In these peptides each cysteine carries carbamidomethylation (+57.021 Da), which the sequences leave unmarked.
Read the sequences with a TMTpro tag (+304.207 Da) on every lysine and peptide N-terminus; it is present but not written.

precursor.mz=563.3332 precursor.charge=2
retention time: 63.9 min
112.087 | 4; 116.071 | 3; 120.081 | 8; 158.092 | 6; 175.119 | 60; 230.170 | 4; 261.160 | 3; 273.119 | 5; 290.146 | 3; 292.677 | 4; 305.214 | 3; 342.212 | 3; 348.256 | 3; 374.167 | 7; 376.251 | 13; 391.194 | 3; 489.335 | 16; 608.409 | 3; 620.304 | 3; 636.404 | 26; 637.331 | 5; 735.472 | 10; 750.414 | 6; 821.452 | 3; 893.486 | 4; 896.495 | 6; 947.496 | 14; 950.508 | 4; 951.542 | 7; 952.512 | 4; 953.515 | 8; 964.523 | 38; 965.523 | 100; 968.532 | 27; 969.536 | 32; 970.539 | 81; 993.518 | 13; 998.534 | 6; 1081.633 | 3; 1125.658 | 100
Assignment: AIFVTDR
Confidence in the match: 0.99
Other possibilities: n/a
PTMs: only the fixed ones; Monoisotopic mass: 1124.6514 Da; Precursor mass error: +0.4 ppm; Measured neutral mass: 1124.652 Da; Order not shown by the fragments: none
Peaks accounted for:
- y1, 175.12
- y2, 290.15
- y3, 391.19
- y5, 637.33
- y6, 750.41
- b1, 376.25
- b2, 489.34
- b3, 636.40
- b4, 735.47
- b6, 951.54
- y1-NH3, 158.09
- y2-NH3, 273.12
- y3-NH3, 374.17
- y5-NH3, 620.30
- a1, 348.26
- a3, 608.41
- precursor, 1125.66
- immonium R-NH3, 112.09
- immonium F, 120.08
- cleaved tag, 305.21

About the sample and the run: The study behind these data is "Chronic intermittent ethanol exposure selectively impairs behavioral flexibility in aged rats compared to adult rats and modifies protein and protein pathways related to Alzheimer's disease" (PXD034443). This sample is of Rattus norvegicus origin. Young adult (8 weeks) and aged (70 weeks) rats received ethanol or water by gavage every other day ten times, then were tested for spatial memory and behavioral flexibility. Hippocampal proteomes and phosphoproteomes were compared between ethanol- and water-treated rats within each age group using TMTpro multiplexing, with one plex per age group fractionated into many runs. Sample conditions: material: hippocampus; time: young adult (8 weeks old at start); tmt mix: ethanol gavage and water gavage rats; fraction: 8. Proteins were digested with trypsin. MS instrument: Q Exactive HF.